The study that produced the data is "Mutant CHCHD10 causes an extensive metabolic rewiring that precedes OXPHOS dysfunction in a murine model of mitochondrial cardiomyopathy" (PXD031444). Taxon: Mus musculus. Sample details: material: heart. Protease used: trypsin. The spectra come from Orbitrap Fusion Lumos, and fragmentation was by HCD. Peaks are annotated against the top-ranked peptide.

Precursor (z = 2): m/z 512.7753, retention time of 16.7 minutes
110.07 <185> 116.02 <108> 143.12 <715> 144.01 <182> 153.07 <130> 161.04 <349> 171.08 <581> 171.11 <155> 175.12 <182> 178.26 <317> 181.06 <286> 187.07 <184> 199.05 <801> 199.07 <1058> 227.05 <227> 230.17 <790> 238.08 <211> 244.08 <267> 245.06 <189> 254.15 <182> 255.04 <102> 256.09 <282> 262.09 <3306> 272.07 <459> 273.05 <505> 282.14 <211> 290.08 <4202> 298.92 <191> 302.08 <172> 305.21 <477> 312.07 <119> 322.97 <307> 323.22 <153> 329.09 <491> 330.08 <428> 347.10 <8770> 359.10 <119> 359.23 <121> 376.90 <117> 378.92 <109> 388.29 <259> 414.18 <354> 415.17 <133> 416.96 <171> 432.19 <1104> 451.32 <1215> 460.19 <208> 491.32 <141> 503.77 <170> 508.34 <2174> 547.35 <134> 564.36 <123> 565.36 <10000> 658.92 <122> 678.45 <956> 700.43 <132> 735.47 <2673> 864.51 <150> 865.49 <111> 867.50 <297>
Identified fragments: 451.32 (y1); 508.34 (y2); 565.36 (y3); 678.45 (y4); 735.47 (y5); 864.51 (y6); 290.08 (b2); 347.10 (b3); 460.19 (b4); 547.35 (y3-H2O); 272.07 (b2-H2O); 329.09 (b3-H2O); 262.09 (a2); 432.19 (a4); 503.77 (parent-H2O^2+); 143.12 (int. GI-CO); 171.11 (int. GI); 187.07 (int. EG); 305.21 (cleaved tag)
Peptide call: C(cam)EGIGGK(tmtpro) (99%)
PTMs: carbamidomethylation on C1 and a TMTpro tag on K7
Chemical formula: C36[13C]7H74N10[15N]2O14S
Calculated monoisotopic mass: 1023.5344 Da
Error: +1.6 ppm
Matched intensity: 78%
Cleavages seen: 6 of 6
From protein: DnaJ homolog subfamily A member 4 (Dnaja4, Q9JMC3)
Protein's organism: Mus musculus